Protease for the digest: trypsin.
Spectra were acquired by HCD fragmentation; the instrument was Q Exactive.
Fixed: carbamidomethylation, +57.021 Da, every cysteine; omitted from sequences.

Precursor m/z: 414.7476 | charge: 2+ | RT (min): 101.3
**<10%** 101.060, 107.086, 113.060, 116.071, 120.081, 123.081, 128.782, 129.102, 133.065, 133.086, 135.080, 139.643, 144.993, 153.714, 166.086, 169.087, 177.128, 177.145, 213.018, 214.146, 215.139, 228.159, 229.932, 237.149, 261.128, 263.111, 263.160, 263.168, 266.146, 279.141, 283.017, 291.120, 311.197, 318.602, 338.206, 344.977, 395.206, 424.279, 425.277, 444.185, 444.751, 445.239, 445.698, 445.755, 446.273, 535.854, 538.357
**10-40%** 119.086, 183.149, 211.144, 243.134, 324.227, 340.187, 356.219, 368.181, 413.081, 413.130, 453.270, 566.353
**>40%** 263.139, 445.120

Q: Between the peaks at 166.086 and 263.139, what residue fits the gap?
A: The gap comes to 97.053. The residue that fits is proline (P), residue mass 97.053.

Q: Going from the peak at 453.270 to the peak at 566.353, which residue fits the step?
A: The gap equals 113.083 and corresponds to leucine or isoleucine (L/I), which has a residue mass of 113.084.

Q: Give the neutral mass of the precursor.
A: From (m/z − 1.00728) × 2 we get 827.481 Da.

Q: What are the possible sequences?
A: IEIPLPF
ID confidence: 95%

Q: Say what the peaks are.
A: 166.09 = y1, 263.14 = y2, 243.13 = b2, 356.22 = b3, 453.27 = b4, 566.35 = b5, 338.21 = b3-18, 215.14 = a2, 425.28 = a4, 538.36 = a5, 324.23 = int IPL, 340.19 = int EIP, 120.08 = imm(F)

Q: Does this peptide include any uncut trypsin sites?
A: None were missed.

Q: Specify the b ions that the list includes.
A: b2, b3, b4 and b5.

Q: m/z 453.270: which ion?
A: Peak m/z 453.270 -> b4: the first 4 residues (IEIP), charge 1+.

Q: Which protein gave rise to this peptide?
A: Apolipoprotein B-100 (APOB, P04114), residues 1296 to 1302.